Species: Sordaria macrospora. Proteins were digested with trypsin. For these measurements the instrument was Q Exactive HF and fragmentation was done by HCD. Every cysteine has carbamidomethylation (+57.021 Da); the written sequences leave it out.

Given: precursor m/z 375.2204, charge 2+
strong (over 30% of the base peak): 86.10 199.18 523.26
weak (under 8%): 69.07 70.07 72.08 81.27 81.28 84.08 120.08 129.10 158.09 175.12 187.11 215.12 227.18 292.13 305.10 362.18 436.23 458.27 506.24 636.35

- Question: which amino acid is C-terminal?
  That is arginine (R).

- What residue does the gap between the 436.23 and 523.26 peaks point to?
  The spacing of 87.03 matches serine (S), whose residue mass is 87.03.

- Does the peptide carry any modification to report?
  No reportable modification.

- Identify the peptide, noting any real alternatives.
  IISGFGR
How sure: near certain
Competing matches: -

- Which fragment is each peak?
  imm. L/I 86.10
imm. F 120.08
y1-NH3+ 158.09
y1+ 175.12
a2+ 199.18
y2-NH3+ 215.12
b2+ 227.18
int(SGF) 292.13
y3-NH3+ 362.18
y4+ 436.23
y5-NH3+ 506.24
y5+ 523.26
y6+ 636.35